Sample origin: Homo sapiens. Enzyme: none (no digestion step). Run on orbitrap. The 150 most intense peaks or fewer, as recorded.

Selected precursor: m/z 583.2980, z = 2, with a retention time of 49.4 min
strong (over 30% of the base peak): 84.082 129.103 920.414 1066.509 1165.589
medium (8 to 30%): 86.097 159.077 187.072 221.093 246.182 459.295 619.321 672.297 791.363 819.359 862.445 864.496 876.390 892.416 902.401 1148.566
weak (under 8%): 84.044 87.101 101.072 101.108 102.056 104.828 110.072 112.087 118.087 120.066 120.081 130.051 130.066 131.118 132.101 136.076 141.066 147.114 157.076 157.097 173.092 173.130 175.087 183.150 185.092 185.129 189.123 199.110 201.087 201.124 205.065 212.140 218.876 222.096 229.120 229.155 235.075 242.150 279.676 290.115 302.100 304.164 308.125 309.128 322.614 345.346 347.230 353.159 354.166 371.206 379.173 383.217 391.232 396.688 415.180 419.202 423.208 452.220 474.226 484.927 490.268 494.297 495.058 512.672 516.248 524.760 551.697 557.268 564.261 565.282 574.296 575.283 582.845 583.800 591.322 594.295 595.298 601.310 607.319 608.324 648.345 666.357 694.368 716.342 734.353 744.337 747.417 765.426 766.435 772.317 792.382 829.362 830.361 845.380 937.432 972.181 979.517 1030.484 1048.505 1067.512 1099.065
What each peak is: 84.044 Imm-E-H2O | 84.082 Imm-K-NH3 | 101.108 Imm-K | 102.056 Imm-E | 112.087 Imm-R-NH3 | 118.087 y1 | 120.081 Imm-F | 159.077 a2 | 187.072 b2 | 229.155 y2-NH3 | 246.182 y2 | 302.100 b3 | 347.230 y3 | 371.206 internal DVR | 383.217 y6²⁺ | 419.202 internal RDF | 490.268 y8²⁺ | 494.297 y4 | 516.248 b9-NH3²⁺ | 524.760 b9²⁺ | 557.268 b5 | 574.296 parent-H2O²⁺ | 591.322 y5-H2O | 672.297 b6 | 747.417 y6-H2O | 765.426 y6 | 766.435 y6+i | 819.359 b7 | 864.496 y7 | 892.416 a8 | 902.401 b8-H2O | 920.414 b8 | 979.517 y8 | 1048.505 b9 | 1165.589 parent
Assignment: GEDVRDFTKV
Conf.: 99%
Modified residues: none; Theoretical neutral mass: 1164.5775 Da; Error: +3.4 ppm; Cleavages seen: 8 of 9; From protein: Utrophin (UTRN, P46939); Position in protein: 3123-3132; Taxon: Homo sapiens